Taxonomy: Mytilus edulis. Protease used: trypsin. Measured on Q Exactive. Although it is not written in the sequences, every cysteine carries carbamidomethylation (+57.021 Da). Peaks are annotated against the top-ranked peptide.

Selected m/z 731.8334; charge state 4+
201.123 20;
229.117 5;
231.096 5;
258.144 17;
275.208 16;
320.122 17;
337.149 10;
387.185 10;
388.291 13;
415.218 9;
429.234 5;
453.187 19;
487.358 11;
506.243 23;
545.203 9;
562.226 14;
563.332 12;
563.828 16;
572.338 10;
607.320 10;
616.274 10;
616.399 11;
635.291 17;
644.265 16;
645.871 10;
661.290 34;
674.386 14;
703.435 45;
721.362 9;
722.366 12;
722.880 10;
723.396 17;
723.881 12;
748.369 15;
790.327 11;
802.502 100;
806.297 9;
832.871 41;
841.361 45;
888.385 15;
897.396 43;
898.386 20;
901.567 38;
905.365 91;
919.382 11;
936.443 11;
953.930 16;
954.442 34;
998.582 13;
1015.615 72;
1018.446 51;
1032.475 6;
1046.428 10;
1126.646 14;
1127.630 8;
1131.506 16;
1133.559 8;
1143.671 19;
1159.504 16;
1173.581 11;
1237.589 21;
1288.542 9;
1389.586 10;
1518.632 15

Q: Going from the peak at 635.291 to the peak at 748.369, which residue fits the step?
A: With a residue mass of 113.084, leucine or isoleucine (L/I) matches the gap of 113.078.

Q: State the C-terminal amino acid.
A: It is lysine (K).

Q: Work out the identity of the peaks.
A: 201.123 = a2 | 229.117 = b2 | 258.144 = y2-H2O | 387.185 = y3-H2O | 453.187 = b7 2+ | 506.243 = y4 | 562.226 = int(ERM(ox)E) | 635.291 = y5 | 644.265 = b5-NH3 | 661.290 = b5 | 748.369 = y6 | 790.327 = b6 | 832.871 = y13 2+ | 841.361 = b7-CH4SO | 888.385 = y14-H2O 2+ | 897.396 = y14 2+ | 905.365 = b7 | 953.930 = y15 2+ | 954.442 = b8-CH4SO | 1018.446 = b8 | 1389.586 = b22 2+

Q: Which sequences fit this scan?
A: {"VERM(ox)EEDLLEGYDRDYFLETEEK": "99%"}

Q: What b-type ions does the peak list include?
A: b2, b5, b6, b7, b8 and b22.

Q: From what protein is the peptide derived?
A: Transmembrane protein 143 (MEDL_32206, A0A8S3SL11), residues 469 to 491.

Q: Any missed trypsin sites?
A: The chain stayed uncut after R3 and R14, which makes 2.